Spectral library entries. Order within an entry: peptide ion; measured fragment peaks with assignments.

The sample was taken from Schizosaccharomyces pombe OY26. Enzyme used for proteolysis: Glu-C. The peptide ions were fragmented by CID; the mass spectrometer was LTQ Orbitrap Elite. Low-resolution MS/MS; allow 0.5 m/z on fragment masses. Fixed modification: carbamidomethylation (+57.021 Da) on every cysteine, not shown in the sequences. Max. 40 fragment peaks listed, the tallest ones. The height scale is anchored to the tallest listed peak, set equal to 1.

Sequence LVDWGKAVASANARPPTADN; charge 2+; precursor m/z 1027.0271
1) [482.2, 0.13]
2) [597.2, 0.20] "y6-NH3"
3) [614.3, 0.48] "y6"
4) [752.4, 0.21] "b7-H2O or y7-H2O"
5) [753.4, 0.20]
6) [770.4, 0.44] "y7 or b7"
7) [771.4, 0.17]
8) [824.5, 0.13] "y8-NH3"
9) [841.4, 0.21] "y8"
10) [854.8, 0.13]
11) [855.6, 0.18]
12) [863.8, 0.36] "y17^2"
13) [869.5, 0.24] "b8"
14) [894.4, 0.14]
15) [912.8, 0.24]
16) [938.5, 0.14] "y9-NH3"
17) [940.5, 0.16] "b9"
18) [955.5, 0.25] "y9"
19) [961.4, 0.72]
20) [970.5, 0.14] "y19^2"
21) [981.5, 0.15]
22) [1052.5, 0.20]
23) [1096.5, 0.35] "y11-NH3"
24) [1097.5, 0.17] "y11-NH3 13C"
25) [1113.5, 0.69] "y11"
26) [1114.5, 0.37] "y11 13C"
27) [1167.6, 0.54] "y12-NH3"
28) [1168.5, 0.24] "y12-NH3 13C"
29) [1184.6, 1.00] "y12"
30) [1185.6, 0.52] "y12 13C"
31) [1266.6, 0.29] "b13-NH3 or y13-NH3"
32) [1267.6, 0.18]
33) [1283.7, 0.48] "y13"
34) [1284.7, 0.35] "y13 13C"
35) [1337.7, 0.28] "y14-NH3"
36) [1338.7, 0.21] "y14-NH3 13C"
37) [1354.7, 0.63] "y14"
38) [1355.7, 0.39] "y14 13C"
39) [1439.8, 0.45] "b14"
40) [1440.8, 0.35] "b14 13C"
Match probability: 0.99

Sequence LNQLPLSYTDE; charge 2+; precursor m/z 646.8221
1) [228.1, 0.03] "b2"
2) [243.0, 0.02]
3) [263.1, 0.05] "y2"
4) [338.3, 0.03]
5) [356.1, 0.22] "b3"
6) [364.1, 0.07] "y3"
7) [384.3, 0.03]
8) [407.2, 0.03]
9) [424.2, 0.03]
10) [441.2, 0.08] "a4"
11) [452.2, 0.06] "b4-NH3"
12) [467.4, 0.03]
13) [469.2, 0.41] "b4"
14) [470.2, 0.05] "b4 13C"
15) [527.1, 0.20] "y4"
16) [528.3, 0.02] "y4 13C"
17) [566.2, 0.02] "b5"
18) [596.0, 0.03]
19) [614.2, 0.23] "y5"
20) [615.4, 0.05]
21) [662.2, 0.05] "b6-NH3"
22) [677.2, 0.04]
23) [679.3, 0.21] "b6"
24) [680.3, 0.05] "b6 13C"
25) [727.4, 0.04] "y6"
26) [731.6, 0.03]
27) [749.4, 0.06] "b7-NH3"
28) [766.4, 0.16] "b7"
29) [767.3, 0.03] "b7 13C"
30) [806.3, 0.06] "y7-H2O"
31) [814.4, 0.02]
32) [824.3, 1.00] "y7"
33) [825.3, 0.23] "y7 13C"
34) [896.1, 0.03]
35) [912.5, 0.02] "b8-NH3"
36) [929.5, 0.07] "b8"
37) [930.6, 0.02] "b8 13C"
38) [937.3, 0.02] "y8"
39) [1030.6, 0.05] "b9"
40) [1145.5, 0.03] "b10"
Match probability: 0.99

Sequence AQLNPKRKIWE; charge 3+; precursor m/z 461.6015
1) [147.9, 0.02]
2) [166.0, 0.02]
3) [183.0, 0.04] "b2-NH3"
4) [200.0, 0.05] "b2"
5) [261.1, 0.01]
6) [270.8, 0.02]
7) [366.0, 0.02]
8) [375.3, 0.02]
9) [386.1, 0.01]
10) [392.1, 0.01]
11) [401.5, 0.03]
12) [403.8, 0.01]
13) [407.4, 0.02]
14) [413.2, 0.01]
15) [426.4, 0.02]
16) [427.6, 0.01]
17) [429.0, 0.03]
18) [432.3, 0.13] "y10-H2O^3 or y10-NH3^3"
19) [479.2, 0.07] "y7^2"
20) [506.0, 0.02]
21) [519.3, 0.02]
22) [526.5, 0.01]
23) [527.7, 0.03]
24) [536.1, 0.11] "y8^2"
25) [561.8, 0.01]
26) [562.5, 0.12]
27) [566.4, 0.01]
28) [572.3, 0.03]
29) [574.4, 0.01]
30) [583.8, 0.05]
31) [592.0, 0.02]
32) [592.7, 1.00] "y9^2"
33) [594.2, 0.01]
34) [601.6, 0.02]
35) [605.3, 0.02]
36) [618.5, 0.06] "b10^2"
37) [619.1, 0.16]
38) [648.2, 0.15] "y10-NH3^2"
39) [656.8, 0.06] "y10^2"
40) [661.8, 0.01]
Match probability: 0.98

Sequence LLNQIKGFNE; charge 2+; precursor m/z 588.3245
1) [199.1, 0.21] "a2"
2) [227.1, 0.21] "b2"
3) [243.0, 0.19]
4) [245.0, 0.25] "y2-NH3"
5) [262.1, 0.30] "y2"
6) [328.1, 0.16]
7) [356.1, 0.18]
8) [441.1, 0.16]
9) [452.4, 0.17] "b4-NH3"
10) [457.5, 0.18]
11) [458.3, 0.16]
12) [469.2, 0.23] "b4"
13) [475.3, 0.22] "y8^2"
14) [506.4, 0.22]
15) [515.1, 0.26]
16) [537.1, 0.21]
17) [548.3, 0.34]
18) [553.3, 0.19]
19) [594.3, 0.50] "y5"
20) [637.3, 0.16]
21) [656.0, 0.35]
22) [659.4, 0.38]
23) [661.4, 0.16]
24) [664.9, 0.36]
25) [665.5, 1.00]
26) [672.3, 0.40]
27) [697.6, 0.29]
28) [698.3, 0.66]
29) [702.1, 0.24]
30) [706.0, 0.21]
31) [707.4, 0.78] "y6"
32) [708.3, 0.15] "y6 13C"
33) [767.3, 0.16]
34) [835.5, 0.21] "y7"
35) [914.5, 0.48] "b8"
36) [915.5, 0.20] "b8 13C"
37) [932.4, 0.15] "y8-NH3"
38) [949.4, 0.87] "y8"
39) [950.5, 0.22] "y8 13C"
40) [1028.5, 0.16] "b9"
Match probability: 0.99

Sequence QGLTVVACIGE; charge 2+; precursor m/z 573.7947
1) [205.0, 0.17] "y2"
2) [232.0, 0.12]
3) [318.2, 0.38] "y3"
4) [345.1, 0.26]
5) [402.2, 0.21]
6) [464.4, 0.10]
7) [470.3, 0.10]
8) [471.3, 0.07]
9) [478.1, 0.62] "y4"
10) [481.2, 0.20] "b5-H2O"
11) [482.2, 0.08] "b5-H2O 13C"
12) [499.3, 0.22] "b5"
13) [500.4, 0.10]
14) [529.5, 0.09]
15) [531.2, 0.10] "y5-H2O"
16) [536.0, 0.08]
17) [537.1, 0.09]
18) [538.1, 0.13]
19) [580.4, 0.25]
20) [581.4, 0.09]
21) [598.4, 1.00] "b6"
22) [634.3, 0.08]
23) [648.2, 0.52] "y6"
24) [651.3, 0.22] "b7-H2O"
25) [654.1, 0.09]
26) [666.1, 0.13]
27) [669.4, 0.42] "b7"
28) [670.4, 0.08] "b7 13C"
29) [676.8, 0.16]
30) [682.7, 0.09]
31) [700.7, 0.08]
32) [701.4, 0.08]
33) [710.0, 0.09]
34) [716.0, 0.27]
35) [738.3, 0.09]
36) [747.4, 0.09] "y7"
37) [804.6, 0.18]
38) [829.4, 0.28] "b8"
39) [942.5, 0.57] "b9"
40) [999.8, 0.10]
Match probability: 0.99